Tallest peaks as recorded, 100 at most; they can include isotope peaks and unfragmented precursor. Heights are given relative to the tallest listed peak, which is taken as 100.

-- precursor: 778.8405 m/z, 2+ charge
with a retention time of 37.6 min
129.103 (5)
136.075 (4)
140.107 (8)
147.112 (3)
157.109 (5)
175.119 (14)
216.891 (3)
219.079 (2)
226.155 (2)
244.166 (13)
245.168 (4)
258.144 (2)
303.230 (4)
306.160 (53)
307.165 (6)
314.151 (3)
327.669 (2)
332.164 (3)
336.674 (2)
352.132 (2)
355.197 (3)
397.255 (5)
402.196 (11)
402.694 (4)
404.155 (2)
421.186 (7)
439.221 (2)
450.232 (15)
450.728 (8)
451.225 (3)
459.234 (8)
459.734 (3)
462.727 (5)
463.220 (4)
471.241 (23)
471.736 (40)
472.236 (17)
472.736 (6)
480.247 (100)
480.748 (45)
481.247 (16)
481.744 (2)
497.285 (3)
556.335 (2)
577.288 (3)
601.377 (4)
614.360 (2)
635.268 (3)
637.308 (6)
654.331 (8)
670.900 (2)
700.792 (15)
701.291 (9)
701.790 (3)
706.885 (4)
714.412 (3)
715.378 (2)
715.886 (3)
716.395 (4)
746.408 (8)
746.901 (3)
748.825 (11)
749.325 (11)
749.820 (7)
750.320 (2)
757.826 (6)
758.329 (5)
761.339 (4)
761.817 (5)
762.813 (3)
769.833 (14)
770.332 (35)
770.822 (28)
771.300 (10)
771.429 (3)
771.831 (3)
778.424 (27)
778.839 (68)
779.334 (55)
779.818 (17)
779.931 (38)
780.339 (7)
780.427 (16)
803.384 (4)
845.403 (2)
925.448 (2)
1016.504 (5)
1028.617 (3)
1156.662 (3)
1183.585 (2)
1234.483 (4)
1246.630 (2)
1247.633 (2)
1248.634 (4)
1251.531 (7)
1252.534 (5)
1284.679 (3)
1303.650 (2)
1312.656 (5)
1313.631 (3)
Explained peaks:
y1 +R 175.119
y2 +M 306.160
y3 +D 421.186
y4 +R 577.288
y7++ +PRE 480.247
b3 +MGY 352.132
b10 1251.531
y1-H2O 157.109
y3-NH3 404.155
y6-NH3 845.403
y7-H2O++ 471.241
y7-NH3++ 471.736
b10-NH3 1234.483
precursor-H2O++ 769.833
precursor-NH3++ 770.332
precursor++ 778.839
int. PRERD 654.331
Imm-Y 136.075
y2 isotope 307.165
y7-NH3++ isotope 472.236
y7-NH3++ 2nd isotope 472.736
y7++ isotope 480.748
y7++ 2nd isotope 481.247
y7++ 3rd isotope 481.744
precursor++ isotope 779.334
b10 isotope 1252.534
Shortlist:
* MGYMDPRERDMR: 0.98
Chemical formula: C62H101N21O20S3 | Calculated monoisotopic mass: 1555.6694 Da | Precursor error: -1.9 ppm | Share of listed intensity explained: 55% | Cleavages seen: 6 of 11 | Protein's organism: Homo sapiens | Residues whose order the peaks leave open: M1-Y3, M4-D5, P6-E8

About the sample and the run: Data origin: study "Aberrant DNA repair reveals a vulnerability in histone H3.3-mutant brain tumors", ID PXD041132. organism=Homo sapiens. Conditions of this sample: strain: U2OS; material: cells (histone gel bands from total extract). Protein digestion was performed with trypsin. The spectra come from Q Exactive HF, and fragmentation was by HCD.